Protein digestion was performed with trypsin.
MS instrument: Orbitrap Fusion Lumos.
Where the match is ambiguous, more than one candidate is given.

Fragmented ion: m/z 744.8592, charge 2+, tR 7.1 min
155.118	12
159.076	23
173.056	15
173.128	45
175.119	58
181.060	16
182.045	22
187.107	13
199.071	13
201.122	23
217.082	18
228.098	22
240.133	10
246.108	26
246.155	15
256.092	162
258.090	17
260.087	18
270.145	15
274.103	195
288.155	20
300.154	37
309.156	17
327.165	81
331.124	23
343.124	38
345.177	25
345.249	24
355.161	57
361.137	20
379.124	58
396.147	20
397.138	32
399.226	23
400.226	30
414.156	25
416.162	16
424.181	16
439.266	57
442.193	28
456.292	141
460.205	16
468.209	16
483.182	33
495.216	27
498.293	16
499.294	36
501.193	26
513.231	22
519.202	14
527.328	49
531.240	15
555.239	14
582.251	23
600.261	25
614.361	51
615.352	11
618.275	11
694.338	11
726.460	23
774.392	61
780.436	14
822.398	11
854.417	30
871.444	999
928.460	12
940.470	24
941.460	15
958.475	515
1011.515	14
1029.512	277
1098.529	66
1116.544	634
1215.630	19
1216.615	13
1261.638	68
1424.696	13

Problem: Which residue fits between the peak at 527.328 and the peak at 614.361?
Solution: A difference of 87.033 is observed; it matches serine (S), residue mass 87.032.

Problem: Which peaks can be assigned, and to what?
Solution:
175.119,y(1) +R
246.155,y(2) +A
456.292,y(4) +PL
527.328,y(5) +A
614.361,y(6) +S
774.392,y(7) +C(+57.02)
871.444,y(8) +P
958.475,y(9) +S
1029.512,y(10) +A
1116.544,y(11) +S
173.056,b(2) +GD
274.103,b(3) +T
460.205,b(5) +VS
531.240,b(6) +A
618.275,b(7) +S
439.266,y(4)-NH3
854.417,y(8)-NH3
940.470,y(9)-H2O
1098.529,y(11)-H2O
256.092,b(3)-H2O
355.161,b(4)-H2O
442.193,b(5)-H2O
513.231,b(6)-H2O
600.261,b(7)-H2O
246.108,a(3)
159.076,SA internal
173.128,TV-CO internal
187.107,VS internal
199.071,DT-H2O internal
201.122,TV internal
217.082,DT internal
258.090,PC(+57.02) internal
270.145,TVS-H2O internal
288.155,TVS internal
345.177,VSAS internal
416.162,ASPC(+57.02) internal

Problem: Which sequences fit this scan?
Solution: GDTVSASPC(+57.02)SAPLAR
Chance of being right: 0.99

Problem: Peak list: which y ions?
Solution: y1, y2, y4, y5, y6, y7, y8, y9, y10 and y11.

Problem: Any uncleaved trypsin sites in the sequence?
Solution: No, none.